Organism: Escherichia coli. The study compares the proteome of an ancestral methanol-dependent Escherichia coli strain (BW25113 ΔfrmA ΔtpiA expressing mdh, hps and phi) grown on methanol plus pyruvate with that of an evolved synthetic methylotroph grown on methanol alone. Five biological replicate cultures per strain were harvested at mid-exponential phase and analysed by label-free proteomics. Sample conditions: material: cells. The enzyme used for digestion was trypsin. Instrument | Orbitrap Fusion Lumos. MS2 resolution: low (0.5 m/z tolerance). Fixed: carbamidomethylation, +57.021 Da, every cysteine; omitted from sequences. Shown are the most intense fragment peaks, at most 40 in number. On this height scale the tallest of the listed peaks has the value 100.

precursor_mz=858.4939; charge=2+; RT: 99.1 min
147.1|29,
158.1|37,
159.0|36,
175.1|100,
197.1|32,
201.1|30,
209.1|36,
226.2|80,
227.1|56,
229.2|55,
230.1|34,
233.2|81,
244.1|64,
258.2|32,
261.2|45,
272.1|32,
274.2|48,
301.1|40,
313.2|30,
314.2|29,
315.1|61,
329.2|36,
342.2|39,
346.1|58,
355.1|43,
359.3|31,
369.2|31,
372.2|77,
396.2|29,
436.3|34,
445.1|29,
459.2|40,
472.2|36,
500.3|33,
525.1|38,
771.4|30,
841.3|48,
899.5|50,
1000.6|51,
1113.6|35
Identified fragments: y1+ +R (175.1) | y3+ +NG (346.1) | y4+ +I (459.2) | y7+ +AQL (771.4) | y8+ +Q (899.5) | y9+ +T (1000.6) | y10+ +L (1113.6) | b2+ +IF (261.2) | b3-H2O+ (342.2) | a2+ (233.2)
Matches:
  IFVDKLTQAQLINGR (confident)
Formula: C77H130N22O22
Error: +0.1 ppm
Bonds covered: 8 of 14
Protein match: Uncharacterized protein YaiL (yaiL, P51024)
Protein's organism: Escherichia coli
Neutral mass: 1714.973 Da